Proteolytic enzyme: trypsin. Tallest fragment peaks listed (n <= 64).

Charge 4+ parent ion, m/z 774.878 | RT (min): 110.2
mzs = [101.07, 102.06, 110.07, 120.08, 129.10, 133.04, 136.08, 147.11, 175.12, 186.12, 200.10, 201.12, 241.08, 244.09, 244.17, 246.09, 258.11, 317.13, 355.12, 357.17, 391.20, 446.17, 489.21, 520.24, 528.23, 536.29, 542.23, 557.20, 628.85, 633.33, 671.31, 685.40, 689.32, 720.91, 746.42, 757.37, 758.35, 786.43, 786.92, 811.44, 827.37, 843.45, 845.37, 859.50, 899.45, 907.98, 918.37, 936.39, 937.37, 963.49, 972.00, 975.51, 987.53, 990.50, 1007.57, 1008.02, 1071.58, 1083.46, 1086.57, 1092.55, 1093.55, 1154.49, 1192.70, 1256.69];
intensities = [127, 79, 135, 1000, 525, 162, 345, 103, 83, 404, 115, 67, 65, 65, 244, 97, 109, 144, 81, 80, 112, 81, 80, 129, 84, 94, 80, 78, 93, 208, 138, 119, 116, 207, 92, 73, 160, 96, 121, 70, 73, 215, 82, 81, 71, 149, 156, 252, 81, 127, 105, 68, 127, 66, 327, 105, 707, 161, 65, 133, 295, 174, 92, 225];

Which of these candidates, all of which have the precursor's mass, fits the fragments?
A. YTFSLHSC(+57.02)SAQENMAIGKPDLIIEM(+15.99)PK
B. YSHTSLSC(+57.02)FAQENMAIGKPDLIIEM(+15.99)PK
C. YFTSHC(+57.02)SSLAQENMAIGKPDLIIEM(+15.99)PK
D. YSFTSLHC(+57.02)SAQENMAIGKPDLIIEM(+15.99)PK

Option: B; peptide: YSHTSLSC(+57.02)FAQENMAIGKPDLIIEM(+15.99)PK. Matched b and y ions: 20 for A, 23 for B, 20 for C and 20 for D.

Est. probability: 0.99
Fragment assignments: 147.11 (y_1), 244.17 (y_2), 391.20 (y_3), 520.24 (y_4), 633.33 (y_5), 746.42 (y_6), 859.50 (y_7), 1071.58 (y_9), 536.29 (y_9++), 1256.69 (y_11), 628.85 (y_11++), 685.40 (y_12++), 720.91 (y_13++), 786.43 (y_14++), 843.45 (y_15++), 907.98 (y_16++), 972.00 (y_17++), 489.21 (b_4), 689.32 (b_6), 936.39 (b_8), 1083.46 (b_9), 542.23 (b_9++), 1154.49 (b_10), 129.10 (y_1-H2O), 1007.57 (y_9-CH4SO), 1192.70 (y_11-CH4SO), 899.45 (y_16-NH3++), 963.49 (y_17-NH3++), 671.31 (b_6-H2O), 758.35 (b_7-H2O), 918.37 (b_8-H2O), 186.12 (internal-GK), 200.10 (internal-AQ), 201.12 (internal-SL), 244.09 (internal-EN), 246.09 (internal-NM), 258.11 (internal-QE), 317.13 (internal-NMA), 446.17 (internal-ENMA), 101.07 (immonium Q), 102.06 (immonium E), 110.07 (immonium H), 120.08 (immonium F), 133.04 (immonium C(cam)), 136.08 (immonium Y)